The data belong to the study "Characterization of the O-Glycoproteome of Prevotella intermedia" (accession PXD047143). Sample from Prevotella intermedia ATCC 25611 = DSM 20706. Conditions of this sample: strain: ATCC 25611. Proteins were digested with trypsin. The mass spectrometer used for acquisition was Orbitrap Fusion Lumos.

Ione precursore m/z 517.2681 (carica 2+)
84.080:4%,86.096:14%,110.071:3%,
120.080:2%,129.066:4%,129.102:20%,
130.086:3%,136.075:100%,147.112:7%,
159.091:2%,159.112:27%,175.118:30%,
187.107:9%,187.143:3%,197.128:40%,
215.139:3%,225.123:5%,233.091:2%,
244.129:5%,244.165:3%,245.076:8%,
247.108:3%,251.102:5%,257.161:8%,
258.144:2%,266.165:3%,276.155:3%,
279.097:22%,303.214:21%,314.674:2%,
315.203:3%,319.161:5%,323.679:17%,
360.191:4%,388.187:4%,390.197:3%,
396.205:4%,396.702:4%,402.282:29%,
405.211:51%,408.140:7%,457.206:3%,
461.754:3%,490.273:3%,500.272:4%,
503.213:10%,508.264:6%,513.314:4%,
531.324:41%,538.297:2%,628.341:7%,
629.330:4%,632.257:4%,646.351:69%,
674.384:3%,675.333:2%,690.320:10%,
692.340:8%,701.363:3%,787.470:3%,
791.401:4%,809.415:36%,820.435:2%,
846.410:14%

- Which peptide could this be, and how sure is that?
  (pyro)-QIYDEVKR (confidence 99%)

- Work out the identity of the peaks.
  imm. K-NH3 = 84.080; imm. L/I = 86.096; imm. Y = 136.075; y1 = 175.118; a2 = 197.128; b2 = 225.123; internal-DE = 245.076; internal-YD-CO = 251.102; y4-H2O^2 = 257.161; y4^2 = 266.165; internal-YD = 279.097; y2 = 303.214; y5-H2O^2 = 314.674; y5^2 = 323.679; a3 = 360.191; b3 = 388.187; y6-H2O^2 = 396.205; y6-NH3^2 = 396.702; y3 = 402.282; y6^2 = 405.211; internal-YDE = 408.140; y7^2 = 461.754; b4 = 503.213; precursor-H2O^2 = 508.264; y4-H2O = 513.314; y4 = 531.324; y5-H2O = 628.341; y5-NH3 = 629.330; b5 = 632.257; y5 = 646.351; y6-H2O = 791.401; y6 = 809.415

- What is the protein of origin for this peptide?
  ParA family protein (CLI71_03715, A0A246EV49), residues 195 to 202 (other genes whose proteins hold it: 2).

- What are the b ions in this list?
  b2, b3, b4 and b5.

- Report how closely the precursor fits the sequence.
  The expected m/z is 517.2693, making the error -2.3 ppm.

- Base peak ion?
  That peak, m/z 136.075, is imm. Y: the immonium ion of tyrosine.